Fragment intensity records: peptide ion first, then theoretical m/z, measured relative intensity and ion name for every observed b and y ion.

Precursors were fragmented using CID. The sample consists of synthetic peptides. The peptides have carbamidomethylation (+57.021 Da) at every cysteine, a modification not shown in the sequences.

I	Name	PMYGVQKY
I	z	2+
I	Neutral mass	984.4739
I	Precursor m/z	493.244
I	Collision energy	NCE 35
m/z & intensidad & asignación \\
182.081 & 23 & y1 \\
229.101 & 32 & b2 \\
310.176 & 18 & y2 \\
379.198 & 4 & y6++ \\
392.164 & 17 & b3 \\
402.707 & 14 & b7++ \\
438.235 & 8 & y3 \\
444.718 & 7 & y7++ \\
449.185 & 10 & b4 \\
537.303 & 5 & y4 \\
548.254 & 20 & b5 \\
594.325 & 30 & y5 \\
676.312 & 30 & b6 \\
757.388 & 100 & y6 \\
804.407 & 24 & b7 \\
888.428 & 17 & y7 \\

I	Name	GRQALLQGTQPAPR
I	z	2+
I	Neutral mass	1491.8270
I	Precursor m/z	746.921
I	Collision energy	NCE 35
m/z & intensidad & asignación \\
272.172 & 12 & y2 \\
342.188 & 18 & b3 \\
343.209 & 6 & y3 \\
363.698 & 3 & y7++ \\
384.230 & 6 & b7++ \\
413.226 & 12 & b4 \\
427.728 & 9 & y8++ \\
440.262 & 48 & y4 \\
463.264 & 6 & b9++ \\
484.270 & 15 & y9++ \\
526.310 & 18 & b5 \\
527.294 & 12 & b10++ \\
540.812 & 6 & y10++ \\
568.320 & 21 & y5 \\
575.820 & 9 & b11++ \\
611.339 & 12 & b12++ \\
639.394 & 33 & b6 \\
640.359 & 61 & y12++ \\
659.865 & 3 & b13++ \\
669.368 & 15 & y6 \\
718.410 & 21 & y13++ \\
726.389 & 100 & y7 \\
767.452 & 27 & b7 \\
824.474 & 9 & b8 \\
854.448 & 73 & y8 \\
925.521 & 15 & b9 \\
967.532 & 94 & y9 \\
1053.580 & 70 & b10 \\
1080.616 & 42 & y10 \\
1151.653 & 36 & y11 \\
1221.670 & 67 & b12 \\
1279.712 & 48 & y12 \\
1318.723 & 9 & b13 \\

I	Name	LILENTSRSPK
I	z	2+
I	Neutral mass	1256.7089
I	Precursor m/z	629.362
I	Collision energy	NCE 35
m/z & intensidad & asignación \\
227.175 & 15 & b2 \\
244.166 & 8 & y2 \\
331.198 & 8 & y3 \\
340.259 & 6 & b3 \\
395.214 & 7 & y7++ \\
459.736 & 10 & y8++ \\
464.267 & 1 & b8++ \\
469.302 & 6 & b4 \\
487.299 & 6 & y4 \\
507.783 & 19 & b9++ \\
516.278 & 100 & y9++ \\
556.309 & 4 & b10++ \\
572.820 & 21 & y10++ \\
574.331 & 14 & y5 \\
583.345 & 3 & b5 \\
675.378 & 14 & y6 \\
684.393 & 2 & b6 \\
771.425 & 7 & b7 \\
789.421 & 42 & y7 \\
918.464 & 28 & y8 \\
927.526 & 14 & b8 \\
1014.558 & 36 & b9 \\
1031.548 & 39 & y9 \\
1111.611 & 2 & b10 \\

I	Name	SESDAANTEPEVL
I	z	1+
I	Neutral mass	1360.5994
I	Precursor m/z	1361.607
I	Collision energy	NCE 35
m/z & intensidad & asignación \\
457.266 & 11 & y4 \\
561.215 & 5 & b6 \\
586.308 & 6 & y5 \\
675.258 & 5 & b7 \\
687.356 & 3 & y6 \\
776.306 & 6 & b8 \\
801.399 & 12 & y7 \\
872.436 & 5 & y8 \\
905.348 & 74 & b9 \\
943.473 & 2 & y9 \\
1058.500 & 1 & y10 \\
1131.444 & 14 & b11 \\
1145.532 & 7 & y11 \\
1230.512 & 100 & b12 \\

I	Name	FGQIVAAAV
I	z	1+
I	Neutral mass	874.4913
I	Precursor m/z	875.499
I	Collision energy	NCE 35
m/z & intensidad & asignación \\
333.156 & 2 & b3 \\
430.266 & 1 & y5 \\
446.240 & 2 & b4 \\
543.350 & 2 & y6 \\
545.308 & 8 & b5 \\
616.345 & 14 & b6 \\
671.409 & 2 & y7 \\
687.382 & 31 & b7 \\
728.430 & 3 & y8 \\
758.420 & 100 & b8 \\

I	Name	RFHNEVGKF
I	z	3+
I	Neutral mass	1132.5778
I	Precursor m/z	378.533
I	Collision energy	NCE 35
m/z & intensidad & asignación \\
166.086 & 27 & y1 \\
221.121 & 11 & b3++ \\
278.143 & 39 & b4++ \\
294.181 & 5 & y2 \\
304.177 & 11 & b2 \\
342.664 & 100 & b5++ \\
347.182 & 15 & y6++ \\
351.203 & 29 & y3 \\
392.198 & 10 & b6++ \\
415.711 & 5 & y7++ \\
420.709 & 8 & b7++ \\
441.236 & 47 & b3 \\
450.271 & 42 & y4 \\
484.757 & 27 & b8++ \\
555.279 & 3 & b4 \\
579.314 & 10 & y5 \\
684.321 & 5 & b5 \\
693.357 & 5 & y6 \\
783.390 & 6 & b6 \\
840.411 & 6 & b7 \\

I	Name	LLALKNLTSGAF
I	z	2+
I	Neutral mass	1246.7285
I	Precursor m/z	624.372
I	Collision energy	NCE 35
m/z & intensidad & asignación \\
227.175 & 18 & b2 \\
237.123 & 7 & y2 \\
294.145 & 6 & y3 \\
298.213 & 21 & b3 \\
381.177 & 20 & y4 \\
383.763 & 10 & b7++ \\
411.297 & 18 & b4 \\
477.803 & 3 & b9++ \\
482.225 & 31 & y5 \\
506.314 & 12 & b10++ \\
511.287 & 16 & y10++ \\
539.392 & 15 & b5 \\
541.832 & 100 & b11++ \\
567.830 & 11 & y11++ \\
595.309 & 8 & y6 \\
653.434 & 4 & b6 \\
709.352 & 15 & y7 \\
766.519 & 43 & b7 \\
837.446 & 33 & y8 \\
867.566 & 45 & b8 \\
950.531 & 20 & y9 \\
954.598 & 24 & b9 \\
1011.620 & 14 & b10 \\
1021.568 & 58 & y10 \\
1082.657 & 23 & b11 \\

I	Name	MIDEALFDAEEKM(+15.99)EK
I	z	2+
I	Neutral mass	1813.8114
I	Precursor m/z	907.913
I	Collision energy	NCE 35
m/z & intensidad & asignación \\
360.159 & 7 & b3 \\
423.191 & 14 & y3 \\
489.201 & 5 & b4 \\
551.286 & 19 & y4 \\
560.238 & 24 & b5 \\
571.755 & 2 & y9++ \\
628.297 & 10 & y10++ \\
663.816 & 10 & y11++ \\
673.323 & 21 & b6 \\
680.328 & 24 & y5 \\
696.821 & 10 & b12++ \\
728.337 & 36 & y12++ \\
770.339 & 5 & b13++ \\
785.851 & 43 & y13++ \\
809.371 & 19 & y6 \\
820.391 & 17 & b7 \\
834.860 & 10 & b14++ \\
842.393 & 10 & y14++ \\
880.408 & 71 & y7 \\
935.418 & 17 & b8 \\
995.435 & 57 & y8 \\
1006.455 & 5 & b9 \\
1135.498 & 7 & b10 \\
1142.503 & 100 & y9 \\
1255.588 & 55 & y10 \\
1264.540 & 14 & b11 \\
1326.625 & 19 & y11 \\
1392.635 & 5 & b12 \\
1455.667 & 5 & y12 \\
1539.671 & 7 & b13 \\
1570.694 & 7 & y13 \\
1668.713 & 10 & b14 \\

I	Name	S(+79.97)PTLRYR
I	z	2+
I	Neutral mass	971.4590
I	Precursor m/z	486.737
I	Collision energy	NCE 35
m/z & intensidad & asignación \\
304.187 & 1 & y4++ \\
338.182 & 2 & y2 \\
354.711 & 78 & y5++ \\
403.238 & 100 & y6++ \\
479.190 & 2 & b4 \\
494.283 & 2 & y3 \\

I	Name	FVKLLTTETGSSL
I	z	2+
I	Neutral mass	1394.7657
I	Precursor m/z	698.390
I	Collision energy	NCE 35
m/z & intensidad & asignación \\
219.134 & 10 & y2 \\
247.144 & 3 & b2 \\
306.166 & 4 & y3 \\
363.187 & 5 & y4 \\
375.239 & 8 & b3 \\
464.235 & 41 & y5 \\
466.776 & 2 & b8++ \\
488.323 & 17 & b4 \\
517.300 & 3 & b9++ \\
545.811 & 7 & b10++ \\
575.322 & 14 & y11++ \\
589.327 & 9 & b11++ \\
593.278 & 28 & y6 \\
601.407 & 100 & b5 \\
624.856 & 9 & y12++ \\
632.843 & 32 & b12++ \\
702.455 & 4 & b6 \\
795.373 & 82 & y8 \\
803.503 & 33 & b7 \\
908.457 & 16 & y9 \\
932.545 & 43 & b8 \\
1021.541 & 26 & y10 \\
1033.593 & 30 & b9 \\
1090.614 & 14 & b10 \\
1149.636 & 22 & y11 \\
1177.646 & 28 & b11 \\
1264.678 & 2 & b12 \\

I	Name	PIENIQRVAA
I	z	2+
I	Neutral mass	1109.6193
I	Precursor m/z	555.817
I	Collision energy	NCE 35
m/z & intensidad & asignación \\
211.144 & 11 & b2 \\
260.160 & 2 & y3 \\
340.187 & 11 & b3 \\
416.262 & 15 & y4 \\
426.240 & 51 & b7++ \\
450.749 & 2 & y8++ \\
454.230 & 15 & b4 \\
475.775 & 89 & b8++ \\
511.293 & 100 & b9++ \\
544.320 & 24 & y5 \\
567.314 & 7 & b5 \\
657.404 & 7 & y6 \\
695.372 & 6 & b6 \\
771.447 & 15 & y7 \\
851.473 & 7 & b7 \\
900.490 & 36 & y8 \\
950.542 & 6 & b8 \\
1013.574 & 2 & y9 \\

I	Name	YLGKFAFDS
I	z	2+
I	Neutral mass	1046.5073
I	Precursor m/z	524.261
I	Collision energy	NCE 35
m/z & intensidad & asignación \\
221.077 & 5 & y2 \\
277.155 & 31 & b2 \\
334.176 & 1 & b3 \\
368.145 & 3 & y3 \\
414.226 & 2 & b7++ \\
439.182 & 2 & y4 \\
442.729 & 3 & y8++ \\
462.271 & 8 & b4 \\
471.740 & 43 & b8++ \\
586.251 & 3 & y5 \\
609.340 & 2 & b5 \\
680.377 & 8 & b6 \\
714.346 & 2 & y6 \\
771.367 & 100 & y7 \\
827.445 & 13 & b7 \\
884.451 & 4 & y8 \\
942.472 & 8 & b8 \\